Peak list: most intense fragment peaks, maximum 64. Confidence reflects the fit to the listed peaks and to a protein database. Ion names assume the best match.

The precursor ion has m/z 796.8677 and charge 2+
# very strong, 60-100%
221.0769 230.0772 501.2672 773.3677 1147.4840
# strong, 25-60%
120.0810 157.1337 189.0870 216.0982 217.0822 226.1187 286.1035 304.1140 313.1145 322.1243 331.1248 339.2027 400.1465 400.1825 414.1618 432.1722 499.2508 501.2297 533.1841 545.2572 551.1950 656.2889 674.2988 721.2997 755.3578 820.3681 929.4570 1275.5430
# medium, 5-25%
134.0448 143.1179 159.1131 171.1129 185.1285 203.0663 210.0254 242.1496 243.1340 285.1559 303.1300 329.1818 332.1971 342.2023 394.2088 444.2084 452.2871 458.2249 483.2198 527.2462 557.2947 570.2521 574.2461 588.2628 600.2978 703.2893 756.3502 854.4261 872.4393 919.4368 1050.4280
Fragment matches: 134.0448 is y1, 221.0769 is y2, 322.1243 is y3, 551.1950 is y5, 721.2997 is y7, 820.3681 is y8, 919.4368 is y9, 217.0822 is b2, 304.1140 is b3, 432.1722 is b4, 545.2572 is b5, 674.2988 is b6, 773.3677 is b7, 872.4393 is b8, 929.4570 is b9, 203.0663 is y2-H2O, 533.1841 is y5-H2O, 703.2893 is y7-H2O, 286.1035 is b3-H2O, 414.1618 is b4-H2O, 527.2462 is b5-H2O, 656.2889 is b6-H2O, 755.3578 is b7-H2O, 854.4261 is b8-H2O, 189.0870 is a2, 143.1179 is internal GI-CO, 171.1129 is internal GI, 216.0982 is internal SQ, 230.0772 is internal ND, 242.1496 is internal QL, 243.1340 is internal LE, 285.1559 is internal GIN, 313.1145 is internal DSQ-H2O, 329.1818 is internal SQL, 331.1248 is internal DSQ, 342.2023 is internal LEV, 400.1825 is internal GIND, 444.2084 is internal DSQL, 458.2249 is internal SQLE
Sequences that fit:
* TDSQLEVVGINDTSD - 0.99
PTMs: none
Calculated monoisotopic mass: 1591.7213 Da
Precursor mass error: -0.3 ppm
Share of listed intensity explained: 63%
Observed mass: 1591.721 Da

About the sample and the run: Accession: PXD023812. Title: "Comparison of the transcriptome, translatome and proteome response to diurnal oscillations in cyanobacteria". Sample organism: Synechocystis sp. PCC 6803 substr. GT-I. The study asks why oscillating transcription under day-night cycles does not translate into oscillating protein levels in cyanobacteria. Synechocystis sp. PCC 6803 was grown in a turbidostat photobioreactor under an artificial sinusoidal day-night light regime and sampled at five diurnal time points in duplicate. The runs are the shotgun proteomics layer of a transcriptome, translatome and proteome comparison. The digestion used trypsin. Fragmentation: HCD; instrument: Q Exactive HF.